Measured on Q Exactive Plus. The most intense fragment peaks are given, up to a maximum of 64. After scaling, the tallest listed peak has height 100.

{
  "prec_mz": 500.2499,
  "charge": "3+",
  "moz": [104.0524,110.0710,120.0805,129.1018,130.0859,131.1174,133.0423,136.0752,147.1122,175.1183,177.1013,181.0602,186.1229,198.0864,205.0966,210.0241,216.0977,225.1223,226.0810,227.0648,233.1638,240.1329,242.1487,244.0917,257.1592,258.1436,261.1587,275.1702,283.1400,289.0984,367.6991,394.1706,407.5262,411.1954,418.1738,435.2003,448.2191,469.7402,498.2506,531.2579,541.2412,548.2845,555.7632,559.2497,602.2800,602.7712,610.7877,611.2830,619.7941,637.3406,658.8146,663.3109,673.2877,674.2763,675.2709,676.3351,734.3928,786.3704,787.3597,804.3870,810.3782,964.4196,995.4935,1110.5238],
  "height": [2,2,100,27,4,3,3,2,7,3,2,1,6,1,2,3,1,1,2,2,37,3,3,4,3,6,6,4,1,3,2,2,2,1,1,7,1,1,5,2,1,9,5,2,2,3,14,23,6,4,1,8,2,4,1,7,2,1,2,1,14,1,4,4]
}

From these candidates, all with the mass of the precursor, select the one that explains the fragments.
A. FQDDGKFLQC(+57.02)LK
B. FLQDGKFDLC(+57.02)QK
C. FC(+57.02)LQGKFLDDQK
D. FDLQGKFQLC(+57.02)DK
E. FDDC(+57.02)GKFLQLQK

B: FLQDGKFDLC(+57.02)QK. The number of matched b and y ions is 3 for A, 14 for B, 5 for C, 7 for D and 3 for E.

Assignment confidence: 99%
Fragment assignments:
ion	m/z
y1	147.1122
y2	275.1702
y3	435.2003
y4	548.2845
y5	663.3109
y6	810.3782
y7 2+	469.7402
y8	995.4935
y8 2+	498.2506
y9	1110.5238
y9 2+	555.7632
y10 2+	619.7941
y11 2+	676.3351
b2	261.1587
y1-H2O	129.1018
y1-NH3	130.0859
y2-H2O	257.1592
y2-NH3	258.1436
y3-NH3	418.1738
y4-NH3	531.2579
y10-H2O 2+	610.7877
y10-NH3 2+	611.2830
a2	233.1638
internal GK	186.1229
internal QD-CO	216.0977
internal LQ	242.1487
internal QD	244.0917
internal C(+57.02)Q	289.0984
internal DGKF	448.2191
immonium F	120.0805
immonium C(cam)	133.0423